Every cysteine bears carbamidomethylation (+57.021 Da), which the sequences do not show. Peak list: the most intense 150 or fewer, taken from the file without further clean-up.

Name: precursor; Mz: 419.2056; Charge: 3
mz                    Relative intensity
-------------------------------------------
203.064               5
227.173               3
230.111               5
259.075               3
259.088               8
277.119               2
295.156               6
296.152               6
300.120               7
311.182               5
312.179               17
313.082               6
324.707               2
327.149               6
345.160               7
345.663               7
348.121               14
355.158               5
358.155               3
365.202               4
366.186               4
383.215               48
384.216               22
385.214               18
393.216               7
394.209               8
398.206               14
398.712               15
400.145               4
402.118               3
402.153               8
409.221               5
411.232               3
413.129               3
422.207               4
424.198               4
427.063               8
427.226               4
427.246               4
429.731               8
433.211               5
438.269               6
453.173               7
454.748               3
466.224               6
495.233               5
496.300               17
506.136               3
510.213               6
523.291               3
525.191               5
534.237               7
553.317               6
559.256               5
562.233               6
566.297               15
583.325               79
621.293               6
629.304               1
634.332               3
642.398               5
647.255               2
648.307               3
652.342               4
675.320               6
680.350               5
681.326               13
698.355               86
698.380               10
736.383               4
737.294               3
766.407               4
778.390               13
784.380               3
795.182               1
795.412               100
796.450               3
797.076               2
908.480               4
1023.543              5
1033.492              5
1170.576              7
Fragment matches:
m/z 312.179: y2 +HR
m/z 383.215: y3 +A
m/z 496.300: y4 +L
m/z 583.325: y5 +S
m/z 698.355: y6 +D
m/z 795.412: y7 +P
m/z 398.206: y7++
m/z 908.480: y8 +I
m/z 454.748: y8++
m/z 348.121: b3 +TMD
m/z 295.156: y2-NH3
m/z 365.202: y3-H2O
m/z 366.186: y3-NH3
m/z 566.297: y5-NH3
m/z 680.350: y6-H2O
m/z 681.326: y6-NH3
m/z 778.390: y7-NH3
m/z 203.064: internal DS
m/z 300.120: internal PDS
m/z 621.293: internal PDSLAH
m/z 384.216: y3 M+1
Rank 1: TMDIPDSLAHR
Match probability: 99%
Competing matches: none close
Mods: none | Molecular formula: C52H86N16O18S | Calculated monoisotopic mass: 1254.6027 Da | Precursor mass error: -6.1 ppm | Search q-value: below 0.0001 | Protein's organism: Caulobacter vibrioides | Neutral mass: 1254.595 Da | Order not shown by the fragments: T1-D3, H10-R11

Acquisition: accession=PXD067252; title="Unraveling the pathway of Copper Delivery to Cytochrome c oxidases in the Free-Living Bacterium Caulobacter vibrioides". The sample under study is from Caulobacter vibrioides NA1000. Experimental condition: strain: NA1000; material: whole cells. Digestion of the proteins employed trypsin. Instrument for these spectra: timsTOF Pro.